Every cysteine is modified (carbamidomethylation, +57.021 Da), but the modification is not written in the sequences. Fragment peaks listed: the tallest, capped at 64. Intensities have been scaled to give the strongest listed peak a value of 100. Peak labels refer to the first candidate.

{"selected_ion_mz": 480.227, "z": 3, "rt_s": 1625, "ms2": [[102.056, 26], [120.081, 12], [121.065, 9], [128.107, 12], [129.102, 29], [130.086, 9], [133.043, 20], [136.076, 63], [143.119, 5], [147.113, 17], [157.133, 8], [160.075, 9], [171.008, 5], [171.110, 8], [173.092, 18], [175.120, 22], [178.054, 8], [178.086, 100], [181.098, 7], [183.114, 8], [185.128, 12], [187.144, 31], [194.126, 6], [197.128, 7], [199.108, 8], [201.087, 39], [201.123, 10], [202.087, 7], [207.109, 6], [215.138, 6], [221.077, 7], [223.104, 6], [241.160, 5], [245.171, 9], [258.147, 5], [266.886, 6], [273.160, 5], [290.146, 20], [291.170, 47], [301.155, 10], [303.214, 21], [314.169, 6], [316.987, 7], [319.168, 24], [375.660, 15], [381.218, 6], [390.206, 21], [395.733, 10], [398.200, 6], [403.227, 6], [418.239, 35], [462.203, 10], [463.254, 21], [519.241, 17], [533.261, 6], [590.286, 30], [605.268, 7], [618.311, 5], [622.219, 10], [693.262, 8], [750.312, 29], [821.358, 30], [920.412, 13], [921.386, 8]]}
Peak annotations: 102.056 is Imm-E, 129.102 is y1-H2O+, 130.086 is y1-NH3+, 133.043 is Imm-C(cam), 136.076 is Imm-Y, 147.113 is y1+, 157.133 is internal LA-CO, 173.092 is internal AE-CO, 178.086 is a1+, 185.128 is internal LA, 201.087 is internal AE, 291.170 is a2+, 301.155 is b2-H2O+, 303.214 is y2+, 314.169 is internal LAE, 319.168 is b2+, 375.660 is y6++, 390.206 is b3+, 418.239 is y3+, 519.241 is b4+, 533.261 is y4+, 590.286 is y5+, 618.311 is b5+, 750.312 is y6+, 821.358 is y7+, 920.412 is y8+
Best hit: (ac)-YLAEVACGDDRK (very likely)
Formula: C60H95N17O22S | Monoisotopic mass: 1437.6558 Da | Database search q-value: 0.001 | Protein: 14-3-3 protein theta (Ywhaq, P68254)

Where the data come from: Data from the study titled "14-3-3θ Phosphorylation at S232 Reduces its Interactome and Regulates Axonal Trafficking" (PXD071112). The sample derives from Mus musculus. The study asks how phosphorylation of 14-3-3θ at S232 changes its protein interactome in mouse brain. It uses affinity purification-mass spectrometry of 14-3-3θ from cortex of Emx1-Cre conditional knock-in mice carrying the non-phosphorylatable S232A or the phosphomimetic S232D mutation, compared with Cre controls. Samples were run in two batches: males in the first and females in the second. Conditions of this sample: material: cerebral cortex; genotype: 14-3-3θ S232D knock-in; sex: male; time: 3 months of age; extract: anti-14-3-3θ immunoprecipitation. Digest: trypsin. Instrument: LTQ Orbitrap Velos (fragmentation by HCD).